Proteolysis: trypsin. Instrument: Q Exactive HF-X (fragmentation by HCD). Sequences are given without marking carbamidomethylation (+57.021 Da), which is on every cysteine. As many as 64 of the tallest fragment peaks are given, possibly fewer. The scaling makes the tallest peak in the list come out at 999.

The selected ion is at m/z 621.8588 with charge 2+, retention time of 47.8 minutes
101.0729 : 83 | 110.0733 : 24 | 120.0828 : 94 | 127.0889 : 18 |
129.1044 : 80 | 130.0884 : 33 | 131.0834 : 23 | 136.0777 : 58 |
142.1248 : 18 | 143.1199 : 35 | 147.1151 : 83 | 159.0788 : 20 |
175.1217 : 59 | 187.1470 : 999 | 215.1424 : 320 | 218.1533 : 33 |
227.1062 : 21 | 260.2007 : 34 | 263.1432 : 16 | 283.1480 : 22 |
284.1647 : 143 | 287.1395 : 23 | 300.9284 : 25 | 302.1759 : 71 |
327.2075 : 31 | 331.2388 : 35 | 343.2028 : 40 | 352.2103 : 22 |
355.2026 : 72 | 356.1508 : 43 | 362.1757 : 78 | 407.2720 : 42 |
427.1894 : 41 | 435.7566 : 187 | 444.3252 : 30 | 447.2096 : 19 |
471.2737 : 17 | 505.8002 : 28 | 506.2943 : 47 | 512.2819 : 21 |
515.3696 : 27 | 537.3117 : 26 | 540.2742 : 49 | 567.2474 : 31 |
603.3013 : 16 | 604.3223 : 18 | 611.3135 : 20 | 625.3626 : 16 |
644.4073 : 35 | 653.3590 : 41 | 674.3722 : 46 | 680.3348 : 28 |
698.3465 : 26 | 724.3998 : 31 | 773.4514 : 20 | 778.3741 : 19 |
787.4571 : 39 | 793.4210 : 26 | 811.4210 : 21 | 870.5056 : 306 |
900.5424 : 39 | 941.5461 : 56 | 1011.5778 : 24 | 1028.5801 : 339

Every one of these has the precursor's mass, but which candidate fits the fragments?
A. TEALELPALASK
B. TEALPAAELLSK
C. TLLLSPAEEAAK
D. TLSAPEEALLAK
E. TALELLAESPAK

The answer is D, TLSAPEEALLAK. b and y ions matched: 1 for A, 1 for B, 4 for C, 13 for D and 2 for E.

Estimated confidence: 99%
Identified fragments:
- y1, 147.1151
- y2, 218.1533
- y3, 331.2388
- y4, 444.3252
- y6, 644.4073
- y7, 773.4514
- y8, 870.5056
- y8(2+), 435.7566
- y9, 941.5461
- y9(2+), 471.2737
- y10, 1028.5801
- b2, 215.1424
- b3, 302.1759
- y1-H2O, 129.1044
- y1-NH3, 130.0884
- b3-H2O, 284.1647
- b4-H2O, 355.2026
- a2, 187.1470
- int(SA-CO), 131.0834
- int(SA), 159.0788
- int(PE), 227.1062
- int(PEE), 356.1508
- int(APEE), 427.1894
- int(PEEAL), 540.2742
- int(PEEALL), 653.3590